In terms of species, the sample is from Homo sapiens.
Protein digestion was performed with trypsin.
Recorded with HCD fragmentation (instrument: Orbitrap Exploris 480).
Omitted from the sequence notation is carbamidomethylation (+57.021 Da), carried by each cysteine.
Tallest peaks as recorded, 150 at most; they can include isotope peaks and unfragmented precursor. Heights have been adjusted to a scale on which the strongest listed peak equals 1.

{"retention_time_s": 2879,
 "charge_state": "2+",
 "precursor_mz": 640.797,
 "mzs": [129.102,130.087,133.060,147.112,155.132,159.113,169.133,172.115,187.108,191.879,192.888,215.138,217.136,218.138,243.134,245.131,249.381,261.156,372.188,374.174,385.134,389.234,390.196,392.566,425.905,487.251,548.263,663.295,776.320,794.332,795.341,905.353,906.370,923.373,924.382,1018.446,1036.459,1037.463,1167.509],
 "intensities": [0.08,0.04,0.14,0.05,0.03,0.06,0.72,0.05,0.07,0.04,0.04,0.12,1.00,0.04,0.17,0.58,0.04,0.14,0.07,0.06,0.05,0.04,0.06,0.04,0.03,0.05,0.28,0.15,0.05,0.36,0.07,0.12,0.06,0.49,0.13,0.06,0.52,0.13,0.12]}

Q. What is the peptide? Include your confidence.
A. LMIEMDGTENK, high

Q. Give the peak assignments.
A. 129.102: y1-H2O, 130.087: y1-NH3, 147.112: y1, 215.138: internal IE-CO, 217.136: a2, 218.138: a2 13C, 243.134: internal IE, 245.131: b2, 261.156: y2, 372.188: y3-H2O, 374.174: internal MIE, 390.196: y3, 487.251: b4, 548.263: y5, 663.295: y6, 776.320: y7-H2O, 794.332: y7, 795.341: y7 13C, 923.373: y8, 924.382: y8 13C, 1018.446: y9-H2O, 1036.459: y9, 1037.463: y9 13C, 1167.509: y10